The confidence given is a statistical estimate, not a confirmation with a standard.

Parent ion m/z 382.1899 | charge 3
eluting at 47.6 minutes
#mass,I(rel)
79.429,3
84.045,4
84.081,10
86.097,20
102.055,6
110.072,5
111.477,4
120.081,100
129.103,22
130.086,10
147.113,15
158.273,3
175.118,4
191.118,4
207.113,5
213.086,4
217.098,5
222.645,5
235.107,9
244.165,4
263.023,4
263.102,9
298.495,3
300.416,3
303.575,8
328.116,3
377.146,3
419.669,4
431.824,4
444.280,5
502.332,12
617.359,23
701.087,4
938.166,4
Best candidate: DPDPEFPTVK - 90%
Mods: none
Calculated mass: 1143.5448 Da
Intensity explained: 56%
Cleavages seen: 4 of 9
From protein: PGM2 protein (PGM2, A6QQ11)
Position in protein: 298-307
Observed mass: 1143.548 Da
Stretches of unproven order: D1-P2, P4-F6, P7-V9
What each peak is:
E-H2O immonium 84.05
K-NH3 immonium 84.08
E immonium 102.06
F immonium 120.08
y1-H2O 129.10
y1-NH3 130.09
y1 147.11
b2 213.09
y4²⁺ 222.65
b3 328.12
y4 444.28

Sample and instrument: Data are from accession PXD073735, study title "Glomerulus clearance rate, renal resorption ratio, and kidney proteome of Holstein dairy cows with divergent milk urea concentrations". The sample was prepared from Bos taurus. Sample details: strain: German Holstein; material: kidney cortex and medulla; medium: total mixed ration, 15% crude protein. The proteins underwent trypsin digestion. Instrument for these spectra: Q Exactive HF.